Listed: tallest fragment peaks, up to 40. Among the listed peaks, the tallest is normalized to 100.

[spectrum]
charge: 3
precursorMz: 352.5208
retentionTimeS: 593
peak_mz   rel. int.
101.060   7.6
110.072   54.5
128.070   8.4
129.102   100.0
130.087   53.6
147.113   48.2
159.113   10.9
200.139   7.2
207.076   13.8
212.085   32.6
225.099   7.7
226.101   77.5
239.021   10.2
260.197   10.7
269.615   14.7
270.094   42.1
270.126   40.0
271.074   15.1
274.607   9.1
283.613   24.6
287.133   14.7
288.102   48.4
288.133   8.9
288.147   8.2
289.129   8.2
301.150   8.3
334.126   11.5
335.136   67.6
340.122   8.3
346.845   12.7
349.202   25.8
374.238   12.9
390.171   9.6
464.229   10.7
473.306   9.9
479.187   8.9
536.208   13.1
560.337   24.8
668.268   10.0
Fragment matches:
y1 +K 147.113
y2 +L 260.197
y3 +N 374.238
y4 +V 473.306
y5 +S 560.337
y6 2+ +H 349.202
y8 2+ +DD 464.229
y1-H2O 129.102
y1-NH3 130.087
b4-NH3 479.187
b5-NH3 2+ 283.613
b7-NH3 2+ 390.171
prec-NH3 3+ 346.845
int SVN 301.150
int DHS 340.122
immonium H 110.072
Peptide: KDDHSVNLK [0.99]
Monoisotopic mass: 1054.5407 Da | Intensity explained: 46% | Backbone bonds with an ion: 7 of 8 | From protein: GPI anchored protein, putative (AFUA_4G09600, Q4WPK6) | Stretches of unproven order: none

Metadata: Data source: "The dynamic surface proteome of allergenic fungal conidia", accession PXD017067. Protein digestion was performed with trypsin. Run on Q Exactive.